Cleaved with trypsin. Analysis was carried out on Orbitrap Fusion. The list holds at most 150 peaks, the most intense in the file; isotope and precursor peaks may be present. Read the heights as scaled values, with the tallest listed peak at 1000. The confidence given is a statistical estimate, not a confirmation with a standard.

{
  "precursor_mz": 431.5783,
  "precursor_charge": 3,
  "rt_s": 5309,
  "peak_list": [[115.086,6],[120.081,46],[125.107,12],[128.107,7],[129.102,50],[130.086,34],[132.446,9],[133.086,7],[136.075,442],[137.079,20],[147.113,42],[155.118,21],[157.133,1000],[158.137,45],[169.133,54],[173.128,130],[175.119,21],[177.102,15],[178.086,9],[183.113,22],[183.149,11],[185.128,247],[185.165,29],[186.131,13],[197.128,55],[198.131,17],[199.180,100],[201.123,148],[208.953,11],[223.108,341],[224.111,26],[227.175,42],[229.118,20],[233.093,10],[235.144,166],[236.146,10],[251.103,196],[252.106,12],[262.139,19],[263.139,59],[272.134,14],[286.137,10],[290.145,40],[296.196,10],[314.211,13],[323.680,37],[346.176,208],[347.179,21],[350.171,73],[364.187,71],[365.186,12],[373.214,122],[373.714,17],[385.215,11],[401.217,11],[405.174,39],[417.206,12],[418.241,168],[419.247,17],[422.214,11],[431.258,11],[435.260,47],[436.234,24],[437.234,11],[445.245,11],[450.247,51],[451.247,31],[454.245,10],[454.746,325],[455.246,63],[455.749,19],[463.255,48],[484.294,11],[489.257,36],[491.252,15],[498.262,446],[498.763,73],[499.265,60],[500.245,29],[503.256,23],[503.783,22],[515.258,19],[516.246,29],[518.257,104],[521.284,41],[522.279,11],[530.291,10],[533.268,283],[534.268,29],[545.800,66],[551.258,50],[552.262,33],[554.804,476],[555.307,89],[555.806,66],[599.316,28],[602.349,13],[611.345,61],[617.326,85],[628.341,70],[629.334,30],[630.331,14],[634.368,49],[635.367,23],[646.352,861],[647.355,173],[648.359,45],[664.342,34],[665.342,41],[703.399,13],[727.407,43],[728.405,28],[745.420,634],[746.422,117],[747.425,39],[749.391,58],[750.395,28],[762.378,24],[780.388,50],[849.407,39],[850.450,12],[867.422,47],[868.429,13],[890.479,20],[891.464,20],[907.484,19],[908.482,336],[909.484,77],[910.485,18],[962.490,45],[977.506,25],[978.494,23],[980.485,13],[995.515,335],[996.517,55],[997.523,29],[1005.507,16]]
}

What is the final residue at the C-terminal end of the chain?
The residue is lysine (K).

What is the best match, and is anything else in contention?
1. ALLSYVIDRDK (prob. 0.99)

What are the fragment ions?
y1-H2O at 129.102; y1-NH3 at 130.086; immonium Y at 136.075; immonium Y iso1 at 137.079; y1 at 147.113; a2 at 157.133; a2 iso1 at 158.137; internal LS-CO at 173.128; internal LS-H2O at 183.113; b2 at 185.128; b2 iso1 at 186.131; internal LL-CO at 199.180; internal LS at 201.123; internal SY-CO at 223.108; internal SY-CO iso1 at 224.111; internal LL at 227.175; internal ID at 229.118; internal SY-H2O at 233.093; internal YV-CO at 235.144; internal YV-CO iso1 at 236.146; internal SY at 251.103; internal SY iso1 at 252.106; y2 at 262.139; internal YV at 263.139; internal DR at 272.134; y5²⁺ at 323.680; internal LSY-H2O at 346.176; internal LSY-H2O iso1 at 347.179; internal SYV at 350.171; internal LSY at 364.187; y6²⁺ at 373.214; y6²⁺ iso1 at 373.714; y3-NH3 at 401.217; y3 at 418.241; y3 iso1 at 419.247; y7²⁺ at 454.746; y7²⁺ iso1 at 455.246; y7²⁺ iso2 at 455.749; internal LSYV at 463.255; y8-H2O²⁺ at 489.257; internal YVID at 491.252; y8²⁺ at 498.262; y8²⁺ iso1 at 498.763; y8²⁺ iso2 at 499.265; internal IDRD at 500.245; y4-H2O at 515.258; y4-NH3 at 516.246; y4 at 533.268; y4 iso1 at 534.268; y9-H2O²⁺ at 545.800; y9²⁺ at 554.804; y9²⁺ iso1 at 555.307; y9²⁺ iso2 at 555.806; y10²⁺ at 611.345; y5-H2O at 628.341; y5 at 646.352; y5 iso1 at 647.355; y5 iso2 at 648.359; y6-H2O at 727.407; y6-H2O iso1 at 728.405; y6 at 745.420; y6 iso1 at 746.422; y6 iso2 at 747.425; y7-H2O at 890.479; y7-NH3 at 891.464; y7 at 908.482; y7 iso1 at 909.484; y7 iso2 at 910.485; y8-H2O at 977.506; y8-NH3 at 978.494; y8 at 995.515; y8 iso1 at 996.517; y8 iso2 at 997.523

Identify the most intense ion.
mz=157.133; ion=a2; description=the first 2 residues (AL), charge 1+, minus CO